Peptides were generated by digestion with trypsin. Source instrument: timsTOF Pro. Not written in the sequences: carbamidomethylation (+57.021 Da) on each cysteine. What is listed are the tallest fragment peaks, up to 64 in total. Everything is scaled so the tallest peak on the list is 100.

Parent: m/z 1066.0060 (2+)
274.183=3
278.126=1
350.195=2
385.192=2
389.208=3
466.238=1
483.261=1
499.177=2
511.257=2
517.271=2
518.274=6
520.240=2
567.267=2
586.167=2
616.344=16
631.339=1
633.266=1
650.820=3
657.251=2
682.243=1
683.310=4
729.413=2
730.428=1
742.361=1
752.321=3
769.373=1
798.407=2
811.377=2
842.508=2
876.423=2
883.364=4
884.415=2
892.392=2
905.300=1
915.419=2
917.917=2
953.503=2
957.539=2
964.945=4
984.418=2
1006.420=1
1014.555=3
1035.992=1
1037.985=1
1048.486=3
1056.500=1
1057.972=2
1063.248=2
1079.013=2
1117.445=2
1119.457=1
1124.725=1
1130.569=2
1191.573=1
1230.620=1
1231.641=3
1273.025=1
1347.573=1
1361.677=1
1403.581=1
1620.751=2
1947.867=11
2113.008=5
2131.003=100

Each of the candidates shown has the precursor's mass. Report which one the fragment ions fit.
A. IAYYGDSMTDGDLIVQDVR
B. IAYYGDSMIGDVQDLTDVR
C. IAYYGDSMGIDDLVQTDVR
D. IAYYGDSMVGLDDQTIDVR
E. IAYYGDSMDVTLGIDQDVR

Option: A; peptide: IAYYGDSMTDGDLIVQDVR.

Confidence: 0.99
Fragment assignments: y2 (274.183) | y3 (389.208) | y4 (517.271) | y5 (616.344) | y6 (729.413) | y7 (842.508) | y8 (957.539) | y9 (1014.555) | y11 (1230.620) | y12 (1361.677) | y15 (1620.751) | b4 (511.257) | b6 (683.310) | b10 (1117.445) | y17-H2O 2+ (964.945) | b7-H2O (752.321) | b8-H2O (883.364) | b9-H2O (984.418) | a4 (483.261) | parent (2131.003)